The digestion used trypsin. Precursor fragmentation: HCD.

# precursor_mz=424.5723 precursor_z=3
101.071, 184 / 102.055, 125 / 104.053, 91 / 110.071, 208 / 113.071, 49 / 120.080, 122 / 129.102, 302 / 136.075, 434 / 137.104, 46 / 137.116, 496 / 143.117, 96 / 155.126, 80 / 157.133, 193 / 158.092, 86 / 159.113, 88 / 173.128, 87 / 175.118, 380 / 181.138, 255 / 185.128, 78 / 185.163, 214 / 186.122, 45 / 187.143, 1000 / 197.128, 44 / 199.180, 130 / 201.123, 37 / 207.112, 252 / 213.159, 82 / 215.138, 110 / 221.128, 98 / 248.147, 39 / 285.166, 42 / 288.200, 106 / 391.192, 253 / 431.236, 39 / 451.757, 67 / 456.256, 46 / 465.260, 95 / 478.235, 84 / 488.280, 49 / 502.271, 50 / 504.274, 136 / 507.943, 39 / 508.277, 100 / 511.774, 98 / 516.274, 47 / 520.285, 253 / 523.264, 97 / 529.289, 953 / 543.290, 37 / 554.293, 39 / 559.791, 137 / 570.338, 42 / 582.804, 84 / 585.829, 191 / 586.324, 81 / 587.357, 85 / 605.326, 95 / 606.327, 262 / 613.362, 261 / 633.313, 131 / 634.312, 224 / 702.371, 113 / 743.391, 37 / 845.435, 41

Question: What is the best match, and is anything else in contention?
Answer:
- TLQRAPTISER (99%)

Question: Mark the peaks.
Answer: 101.071 (immonium Q), 102.055 (immonium E), 158.092 (y1-NH3), 175.118 (y1), 187.143 (a2), 197.128 (b2-H2O), 215.138 (b2), 391.192 (y3), 456.256 (y8-H2O++), 465.260 (y8++), 504.274 (y4), 520.285 (y9-H2O++), 529.289 (y9++), 570.338 (b5), 585.829 (y10++), 605.326 (y5), 702.371 (y6)

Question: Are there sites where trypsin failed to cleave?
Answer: The missed-cleavage count is 1, with no cut after R4.

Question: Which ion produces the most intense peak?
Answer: That's a2 at m/z 187.143, in other words the first 2 residues (TL), charge 1+, minus CO.

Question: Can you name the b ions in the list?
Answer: b2 and b5.

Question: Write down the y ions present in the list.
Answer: y1, y3, y4, y5, y6, y8, y9 and y10.